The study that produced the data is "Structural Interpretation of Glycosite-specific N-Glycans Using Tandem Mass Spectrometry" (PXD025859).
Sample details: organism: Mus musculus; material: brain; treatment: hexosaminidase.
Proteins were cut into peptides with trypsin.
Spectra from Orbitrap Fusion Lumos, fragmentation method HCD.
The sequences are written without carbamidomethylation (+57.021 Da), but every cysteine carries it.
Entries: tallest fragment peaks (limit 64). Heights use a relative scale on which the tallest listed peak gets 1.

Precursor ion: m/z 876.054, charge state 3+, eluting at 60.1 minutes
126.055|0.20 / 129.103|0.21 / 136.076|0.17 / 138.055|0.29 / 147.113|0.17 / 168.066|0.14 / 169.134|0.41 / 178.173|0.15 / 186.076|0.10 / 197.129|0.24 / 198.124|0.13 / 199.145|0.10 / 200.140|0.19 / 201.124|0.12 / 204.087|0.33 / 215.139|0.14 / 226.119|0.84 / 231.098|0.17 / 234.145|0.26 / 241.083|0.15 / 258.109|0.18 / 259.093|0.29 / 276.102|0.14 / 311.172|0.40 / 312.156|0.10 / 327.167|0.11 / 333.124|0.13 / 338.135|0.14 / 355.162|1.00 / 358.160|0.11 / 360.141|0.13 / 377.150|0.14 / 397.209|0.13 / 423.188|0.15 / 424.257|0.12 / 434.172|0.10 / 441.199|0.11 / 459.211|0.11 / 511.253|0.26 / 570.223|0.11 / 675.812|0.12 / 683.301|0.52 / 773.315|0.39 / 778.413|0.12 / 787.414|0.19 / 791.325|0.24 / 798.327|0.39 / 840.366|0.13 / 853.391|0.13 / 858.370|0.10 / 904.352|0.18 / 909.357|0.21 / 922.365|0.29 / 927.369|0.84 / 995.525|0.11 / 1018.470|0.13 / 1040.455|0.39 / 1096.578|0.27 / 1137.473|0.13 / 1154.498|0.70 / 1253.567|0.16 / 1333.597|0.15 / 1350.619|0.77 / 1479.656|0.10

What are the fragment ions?
147.113 → y1
234.145 → y2
397.209 → y3
511.253 → y4
683.301 → y6
798.327 → y7
927.369 → y8
1040.455 → y9
1154.498 → y10
1253.567 → y11
1350.619 → y12
675.812 → y12++
1479.656 → y13
259.093 → b2
358.160 → b3
459.211 → b4
791.325 → b7
922.365 → b8
129.103 → y1-H2O
909.357 → y8-H2O
1137.473 → y10-NH3
1333.597 → y12-NH3
241.083 → b2-H2O
441.199 → b4-H2O
773.315 → b7-H2O
858.370 → b8-CH4SO
904.352 → b8-H2O
231.098 → a2
169.134 → internal PV-CO
197.129 → internal PV
198.124 → internal PQ-CO
201.124 → internal VT
226.119 → internal PQ
258.109 → internal QE
276.102 → internal M(ox)Q
311.172 → internal PVN
333.124 → internal M(ox)QG
355.162 → internal PQE
377.150 → internal TM(ox)Q
424.257 → internal PVNI
434.172 → internal TM(ox)QG
136.076 → Y immonium

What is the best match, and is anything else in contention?
EEVTM(ox)QGMPQEPVNIEDGDNYSK (firm)

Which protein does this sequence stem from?
Ankyrin-2 (Ank2, Q8C8R3, Mus musculus), residues 3857 to 3879.

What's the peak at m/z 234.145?
m/z 234.145 corresponds to y2, i.e. the last 2 residues (SK), charge 1+.

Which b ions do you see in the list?
b2, b3, b4, b7 and b8.

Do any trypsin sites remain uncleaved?
None present.